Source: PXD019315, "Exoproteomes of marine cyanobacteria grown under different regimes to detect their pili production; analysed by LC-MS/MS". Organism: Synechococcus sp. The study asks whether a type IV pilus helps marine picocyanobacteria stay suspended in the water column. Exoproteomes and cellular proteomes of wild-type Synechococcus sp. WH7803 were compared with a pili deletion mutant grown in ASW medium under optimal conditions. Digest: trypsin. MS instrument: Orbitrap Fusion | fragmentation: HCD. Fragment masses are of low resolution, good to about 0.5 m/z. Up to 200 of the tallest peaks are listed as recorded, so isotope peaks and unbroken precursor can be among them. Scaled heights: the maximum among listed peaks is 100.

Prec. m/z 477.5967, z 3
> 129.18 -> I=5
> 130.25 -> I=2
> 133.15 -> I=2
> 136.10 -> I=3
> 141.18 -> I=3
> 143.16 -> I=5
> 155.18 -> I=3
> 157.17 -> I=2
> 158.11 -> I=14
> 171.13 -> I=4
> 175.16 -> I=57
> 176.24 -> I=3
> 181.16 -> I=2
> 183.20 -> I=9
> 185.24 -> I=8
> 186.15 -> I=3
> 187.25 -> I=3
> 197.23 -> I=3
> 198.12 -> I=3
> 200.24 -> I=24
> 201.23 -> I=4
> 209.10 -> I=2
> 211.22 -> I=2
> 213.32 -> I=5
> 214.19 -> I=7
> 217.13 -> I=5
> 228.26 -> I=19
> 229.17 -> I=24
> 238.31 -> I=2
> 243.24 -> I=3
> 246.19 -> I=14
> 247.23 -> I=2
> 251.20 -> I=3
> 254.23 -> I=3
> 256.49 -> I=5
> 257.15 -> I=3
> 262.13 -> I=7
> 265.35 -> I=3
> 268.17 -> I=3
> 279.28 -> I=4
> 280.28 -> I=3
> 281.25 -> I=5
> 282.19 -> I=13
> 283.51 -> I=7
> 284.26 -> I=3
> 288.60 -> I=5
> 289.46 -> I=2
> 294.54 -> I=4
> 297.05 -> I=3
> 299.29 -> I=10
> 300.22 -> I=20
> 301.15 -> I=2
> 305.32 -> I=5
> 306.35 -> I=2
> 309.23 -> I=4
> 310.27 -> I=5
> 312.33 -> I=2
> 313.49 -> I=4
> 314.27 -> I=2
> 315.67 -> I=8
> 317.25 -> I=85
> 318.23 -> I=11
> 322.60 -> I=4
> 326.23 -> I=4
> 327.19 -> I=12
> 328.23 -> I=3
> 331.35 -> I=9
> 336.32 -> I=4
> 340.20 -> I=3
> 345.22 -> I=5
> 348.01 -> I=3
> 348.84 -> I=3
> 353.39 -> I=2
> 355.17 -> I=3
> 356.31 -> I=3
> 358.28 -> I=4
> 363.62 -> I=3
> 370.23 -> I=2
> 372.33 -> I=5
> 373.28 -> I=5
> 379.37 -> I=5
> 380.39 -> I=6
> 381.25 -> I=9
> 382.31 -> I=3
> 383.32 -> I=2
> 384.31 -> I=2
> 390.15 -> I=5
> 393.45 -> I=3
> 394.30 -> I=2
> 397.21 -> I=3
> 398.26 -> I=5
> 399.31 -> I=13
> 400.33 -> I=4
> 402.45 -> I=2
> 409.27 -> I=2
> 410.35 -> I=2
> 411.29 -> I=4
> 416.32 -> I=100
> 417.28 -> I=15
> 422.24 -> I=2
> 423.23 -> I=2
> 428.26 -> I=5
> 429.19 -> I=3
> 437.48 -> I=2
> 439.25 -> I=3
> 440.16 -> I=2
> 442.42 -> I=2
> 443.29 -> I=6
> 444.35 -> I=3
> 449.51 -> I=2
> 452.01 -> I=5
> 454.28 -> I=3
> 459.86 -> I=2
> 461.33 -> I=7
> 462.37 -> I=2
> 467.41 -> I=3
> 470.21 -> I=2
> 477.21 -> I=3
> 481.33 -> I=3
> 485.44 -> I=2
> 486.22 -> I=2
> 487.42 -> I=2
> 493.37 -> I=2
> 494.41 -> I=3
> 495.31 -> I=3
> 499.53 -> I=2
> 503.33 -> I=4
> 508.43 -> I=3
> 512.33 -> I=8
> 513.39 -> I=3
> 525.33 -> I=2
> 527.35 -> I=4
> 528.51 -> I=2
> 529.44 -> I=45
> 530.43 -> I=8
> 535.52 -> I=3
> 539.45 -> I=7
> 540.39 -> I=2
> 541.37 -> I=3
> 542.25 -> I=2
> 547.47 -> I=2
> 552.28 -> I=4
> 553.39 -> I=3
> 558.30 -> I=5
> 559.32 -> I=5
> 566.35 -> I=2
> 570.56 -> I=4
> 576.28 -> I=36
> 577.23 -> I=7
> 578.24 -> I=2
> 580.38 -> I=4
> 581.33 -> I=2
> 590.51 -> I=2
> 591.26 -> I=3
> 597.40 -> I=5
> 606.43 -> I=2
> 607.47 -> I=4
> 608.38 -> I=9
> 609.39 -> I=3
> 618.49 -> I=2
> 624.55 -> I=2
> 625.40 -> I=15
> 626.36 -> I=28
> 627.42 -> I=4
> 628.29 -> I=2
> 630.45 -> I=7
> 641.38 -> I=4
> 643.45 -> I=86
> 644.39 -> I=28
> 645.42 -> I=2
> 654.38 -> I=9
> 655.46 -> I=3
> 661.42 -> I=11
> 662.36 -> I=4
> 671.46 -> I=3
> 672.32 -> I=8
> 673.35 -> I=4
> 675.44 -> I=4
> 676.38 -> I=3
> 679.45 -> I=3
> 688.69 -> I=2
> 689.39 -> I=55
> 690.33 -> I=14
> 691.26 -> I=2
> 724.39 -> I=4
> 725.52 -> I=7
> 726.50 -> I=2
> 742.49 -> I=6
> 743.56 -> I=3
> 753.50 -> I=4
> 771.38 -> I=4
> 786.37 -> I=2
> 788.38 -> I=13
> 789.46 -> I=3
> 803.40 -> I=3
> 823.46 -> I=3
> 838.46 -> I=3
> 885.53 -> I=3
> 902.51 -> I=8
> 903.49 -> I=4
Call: M(+15.99)NKADLVNLVAAR [99%]
PTMs: oxidation on M1
Molecular formula: C60H107N19O19S
Theoretical neutral mass: 1429.7711 Da
Matched intensity: 52%
Bonds covered: 9 of 12
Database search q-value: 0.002
Neutral mass: 1429.768 Da
Residues the ladder does not order: M1-N2, K3-D5
Peak assignments: 158.11 (y1-17); 175.16 (y1); 228.26 (y2-18); 229.17 (y2-17); 246.19 (y2); 262.13 (b2); 299.29 (y3-18); 300.22 (y3-17); 317.25 (y3); 399.31 (y4-17); 400.33 (y4-17 M+1); 416.32 (y4); 417.28 (y4 M+1); 529.44 (y5); 530.43 (y5 M+1); 576.28 (b5); 577.23 (b5 M+1); 626.36 (y6-17); 627.42 (y6-17 M+1); 643.45 (y6); 644.39 (y6 M+1); 689.39 (b6); 690.33 (b6 M+1); 742.49 (y7); 743.56 (y7 M+1); 788.38 (b7); 789.46 (b7 M+1); 902.51 (b8); 903.49 (b8 M+1)